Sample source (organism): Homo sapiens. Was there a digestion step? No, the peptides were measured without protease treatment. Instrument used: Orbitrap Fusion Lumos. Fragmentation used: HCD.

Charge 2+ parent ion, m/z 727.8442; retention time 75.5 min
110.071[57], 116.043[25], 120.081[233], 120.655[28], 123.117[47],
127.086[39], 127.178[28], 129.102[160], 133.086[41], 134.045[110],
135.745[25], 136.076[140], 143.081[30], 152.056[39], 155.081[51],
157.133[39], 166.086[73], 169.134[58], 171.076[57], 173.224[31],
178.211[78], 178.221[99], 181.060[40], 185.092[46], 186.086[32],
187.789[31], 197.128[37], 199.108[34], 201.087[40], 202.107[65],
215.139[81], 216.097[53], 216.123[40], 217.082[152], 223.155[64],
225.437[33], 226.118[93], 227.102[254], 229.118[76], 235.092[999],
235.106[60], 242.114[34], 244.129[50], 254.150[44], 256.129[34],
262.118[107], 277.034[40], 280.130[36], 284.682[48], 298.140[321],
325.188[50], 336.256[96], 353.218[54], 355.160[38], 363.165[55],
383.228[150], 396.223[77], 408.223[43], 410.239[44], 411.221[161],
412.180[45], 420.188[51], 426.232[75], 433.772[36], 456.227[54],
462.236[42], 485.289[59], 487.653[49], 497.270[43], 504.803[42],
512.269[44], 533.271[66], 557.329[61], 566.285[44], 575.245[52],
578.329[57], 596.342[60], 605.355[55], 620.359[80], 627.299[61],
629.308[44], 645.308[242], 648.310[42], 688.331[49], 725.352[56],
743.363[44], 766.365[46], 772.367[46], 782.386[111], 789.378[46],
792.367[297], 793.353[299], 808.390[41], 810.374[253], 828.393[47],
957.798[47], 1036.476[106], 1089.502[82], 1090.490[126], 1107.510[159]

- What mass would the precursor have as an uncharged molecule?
  1453.674 Da, found by subtracting 1.00728 from the m/z and multiplying the difference by 2.

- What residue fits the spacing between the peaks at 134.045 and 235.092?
  Peak-to-peak difference 101.047; matches threonine (T), residue mass 101.048.

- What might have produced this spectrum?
  FNTGLGGYPEAITD (high, 99%)

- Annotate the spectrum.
  120.08 Imm-F, 134.05 y1, 136.08 Imm-Y, 197.13 int. IT-18, 199.11 int. PE-28, 201.09 int. EA, 215.14 int. IT, 216.10 int. NT, 217.08 y2-18, 227.10 int. PE, 235.09 y2, 262.12 b2, 280.13 int. PEA-18, 298.14 int. PEA, 363.17 b3, 411.22 int. PEAI, 420.19 b4, 512.27 int. PEAIT, 533.27 b5, 627.30 y6-18, 629.31 b7-18, 645.31 y6, 782.39 a8, 792.37 b8-18, 793.35 b8-17, 810.37 b8, 1036.48 b10, 1089.50 b11-18, 1090.49 b11-17, 1107.51 b11

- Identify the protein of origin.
  Carbamoyl-phosphate synthase [ammonia], mitochondrial (CPS1, P31327), residues 73 to 86.